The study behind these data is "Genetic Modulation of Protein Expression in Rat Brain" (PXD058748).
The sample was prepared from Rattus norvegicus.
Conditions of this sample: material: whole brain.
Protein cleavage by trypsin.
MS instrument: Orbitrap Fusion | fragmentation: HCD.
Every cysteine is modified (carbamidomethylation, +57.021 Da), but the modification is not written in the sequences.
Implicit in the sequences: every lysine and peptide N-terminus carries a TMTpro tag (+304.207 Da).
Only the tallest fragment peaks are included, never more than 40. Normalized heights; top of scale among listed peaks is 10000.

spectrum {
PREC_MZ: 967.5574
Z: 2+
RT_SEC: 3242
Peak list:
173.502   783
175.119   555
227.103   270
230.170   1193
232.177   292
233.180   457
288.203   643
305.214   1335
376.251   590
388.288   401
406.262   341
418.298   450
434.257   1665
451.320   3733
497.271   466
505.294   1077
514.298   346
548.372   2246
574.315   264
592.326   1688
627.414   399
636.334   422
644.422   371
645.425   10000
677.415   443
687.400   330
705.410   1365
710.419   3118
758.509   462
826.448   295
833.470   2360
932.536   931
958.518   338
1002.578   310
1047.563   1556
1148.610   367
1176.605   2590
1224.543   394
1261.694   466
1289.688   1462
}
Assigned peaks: 451.320 [y1 +K], 548.372 [y2 +P], 645.425 [y3 +P], 758.509 [y4 +L], 1002.578 [y6 +DE], 434.257 [b1 +E], 505.294 [b2 +A], 592.326 [b3 +S], 705.410 [b4 +L], 833.470 [b5 +Q], 932.536 [b6 +V], 1047.563 [b7 +D], 1176.605 [b8 +E], 1289.688 [b9 +L], 627.414 [y3-18], 574.315 [b3-18], 687.400 [b4-18], 406.262 [a1], 677.415 [a4], 1148.610 [a8], 1261.694 [a9], 305.214 [cleaved tag]
Putative peptide: EASLQVDELPPK - near certain, 99%
Mods: only the fixed ones
Chemical formula: C74[13C]14H146N16[15N]4O27
Calculated mass: 1933.1017 Da
Precursor error: -0.8 ppm
Matched intensity: 76%
Backbone bonds with an ion: 11 of 11
Protein's organism: Rattus norvegicus
Order taken from the database: none